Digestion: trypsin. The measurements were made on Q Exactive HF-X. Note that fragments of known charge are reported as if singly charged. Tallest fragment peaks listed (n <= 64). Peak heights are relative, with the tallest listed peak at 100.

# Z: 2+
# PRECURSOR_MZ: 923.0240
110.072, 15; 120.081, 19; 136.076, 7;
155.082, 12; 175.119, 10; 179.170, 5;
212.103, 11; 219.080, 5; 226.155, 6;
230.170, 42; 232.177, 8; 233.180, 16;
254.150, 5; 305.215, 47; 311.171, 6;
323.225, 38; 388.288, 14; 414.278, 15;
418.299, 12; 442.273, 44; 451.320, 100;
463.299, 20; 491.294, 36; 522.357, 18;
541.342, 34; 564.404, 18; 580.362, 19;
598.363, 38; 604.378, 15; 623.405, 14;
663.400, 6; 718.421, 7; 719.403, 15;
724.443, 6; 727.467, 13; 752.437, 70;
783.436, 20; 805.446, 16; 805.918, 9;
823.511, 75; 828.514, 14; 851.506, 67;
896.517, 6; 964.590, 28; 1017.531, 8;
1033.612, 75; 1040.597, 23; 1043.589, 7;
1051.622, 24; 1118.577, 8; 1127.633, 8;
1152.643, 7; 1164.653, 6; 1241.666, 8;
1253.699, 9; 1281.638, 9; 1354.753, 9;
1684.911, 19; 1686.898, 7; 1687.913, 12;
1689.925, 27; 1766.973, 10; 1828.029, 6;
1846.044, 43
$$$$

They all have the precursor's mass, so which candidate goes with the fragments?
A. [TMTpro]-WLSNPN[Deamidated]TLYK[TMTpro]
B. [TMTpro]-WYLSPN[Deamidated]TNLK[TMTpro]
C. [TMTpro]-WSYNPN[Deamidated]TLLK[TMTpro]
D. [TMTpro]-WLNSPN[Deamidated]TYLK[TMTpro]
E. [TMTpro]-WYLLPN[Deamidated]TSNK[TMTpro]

Chosen: D ([TMTpro]-WLNSPN[Deamidated]TYLK[TMTpro]).

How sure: 98%
Assignments: y1 451.32; cleaved tag 305.22; b1 491.29; y6 1040.60; a1 463.30; y2 564.40; b4 805.45; b2 604.38; y4 828.51; y3 727.47; b8 1281.64; y9 1354.75; b6 1017.53; y8 1241.67; b7 1118.58; y7 1127.63; imm. Y 136.08; b3 718.42